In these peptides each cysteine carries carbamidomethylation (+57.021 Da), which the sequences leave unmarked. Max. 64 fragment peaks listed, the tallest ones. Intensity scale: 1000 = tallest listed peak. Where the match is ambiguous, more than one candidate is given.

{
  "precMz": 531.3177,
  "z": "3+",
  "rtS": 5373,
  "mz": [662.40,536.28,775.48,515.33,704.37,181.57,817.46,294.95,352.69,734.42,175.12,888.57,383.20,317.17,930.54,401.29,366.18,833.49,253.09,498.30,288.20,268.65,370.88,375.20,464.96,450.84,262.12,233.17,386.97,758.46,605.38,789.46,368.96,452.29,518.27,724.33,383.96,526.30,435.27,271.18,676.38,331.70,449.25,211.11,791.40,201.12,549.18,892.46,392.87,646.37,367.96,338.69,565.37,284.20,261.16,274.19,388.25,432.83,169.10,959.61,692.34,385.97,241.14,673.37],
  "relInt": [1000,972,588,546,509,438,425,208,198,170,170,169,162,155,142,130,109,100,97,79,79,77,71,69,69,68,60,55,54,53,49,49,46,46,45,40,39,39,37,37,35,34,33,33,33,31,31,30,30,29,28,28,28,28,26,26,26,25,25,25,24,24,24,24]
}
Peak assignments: 169.10 is internal PA, 175.12 is y1+, 233.17 is internal LF-CO, 253.09 is b2+, 261.16 is internal LF, 262.12 is internal FN, 268.65 is b4++, 271.18 is y2-NH3+, 284.20 is internal LK(+42.01), 288.20 is y2+, 317.17 is b5++, 331.70 is y5++, 352.69 is b6++, 366.18 is b3+, 375.20 is internal LFN, 388.25 is y6++, 401.29 is y3+, 452.29 is internal LK(+42.01)PA, 498.30 is y4-NH3+, 515.33 is y4+, 518.27 is b4-H2O+, 536.28 is b4+, 605.38 is y10-NH3++, 662.40 is y5+, 676.38 is a6+, 704.37 is b6+, 758.46 is y6-NH3+, 775.48 is y6+, 789.46 is a7+, 817.46 is b7+, 888.57 is y7+, 930.54 is b8+, 959.61 is y8+
Possible peptides:
#1 DHLK(+42.01)PALLFNLIR (99%)
Chemical formula: C75H122N20O18
Calculated monoisotopic mass: 1590.9246 Da
Intensity explained: 75%
Bond coverage: 11 of 12

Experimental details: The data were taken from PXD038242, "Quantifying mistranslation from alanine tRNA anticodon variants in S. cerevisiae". The sample comes from Saccharomyces cerevisiae. Sample conditions: material: cells; medium: medium lacking leucine and uracil. Protease: trypsin. Tandem mass spectra were obtained on Orbitrap Eclipse by means of HCD fragmentation.